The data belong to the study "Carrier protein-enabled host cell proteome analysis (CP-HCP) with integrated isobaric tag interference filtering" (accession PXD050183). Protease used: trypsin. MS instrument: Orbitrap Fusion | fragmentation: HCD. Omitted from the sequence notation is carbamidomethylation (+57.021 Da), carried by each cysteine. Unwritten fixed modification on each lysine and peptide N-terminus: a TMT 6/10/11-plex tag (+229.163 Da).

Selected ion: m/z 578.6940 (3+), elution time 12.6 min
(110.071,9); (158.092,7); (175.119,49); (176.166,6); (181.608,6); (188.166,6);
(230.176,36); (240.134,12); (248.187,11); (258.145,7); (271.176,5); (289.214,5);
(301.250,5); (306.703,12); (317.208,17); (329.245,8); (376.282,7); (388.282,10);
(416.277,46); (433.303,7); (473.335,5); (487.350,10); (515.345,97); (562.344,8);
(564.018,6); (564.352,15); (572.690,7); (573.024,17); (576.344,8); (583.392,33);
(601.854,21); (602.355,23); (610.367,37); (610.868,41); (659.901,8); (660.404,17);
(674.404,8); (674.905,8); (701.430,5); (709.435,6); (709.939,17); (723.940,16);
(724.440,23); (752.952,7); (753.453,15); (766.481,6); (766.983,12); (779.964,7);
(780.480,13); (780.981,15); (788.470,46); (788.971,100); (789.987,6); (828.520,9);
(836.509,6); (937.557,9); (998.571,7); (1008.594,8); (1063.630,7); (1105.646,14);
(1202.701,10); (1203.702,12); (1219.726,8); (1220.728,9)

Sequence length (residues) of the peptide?
It contains 14 residues.

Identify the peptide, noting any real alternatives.
SVVPPATNRPVVLR (99%)

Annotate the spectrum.
515.35 b3 | 175.12 y1 | 416.28 b2 | 610.87 y11++ 13C | 610.37 y11++ | 583.39 y5 | 602.36 y11-NH3++ 13C | 724.44 b12++ 13C | 601.85 y11-NH3++ | 573.02 prec-NH3+++ | 317.21 b1 | 723.94 b12++ | 1105.65 y10-NH3 | 780.48 b6 | 1203.70 y11-NH3 13C | 1202.70 y11-NH3 | 388.28 a2 | 487.35 a3 | 1220.73 y11 13C | 937.56 y8-NH3 | 674.91 b11++ 13C | 576.34 b9++ | 1219.73 y11 | 674.40 b11++ | 1008.59 y9-NH3 | 659.90 y12++ | 572.69 prec-H2O+++ | 158.09 y1-NH3 | 836.51 y7-NH3 | 709.44 b5 | 271.18 y2-NH3

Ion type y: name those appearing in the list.
y1, y5, y11 and y12.

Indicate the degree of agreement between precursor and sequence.
Calc. m/z 578.6911, error +5.0 ppm.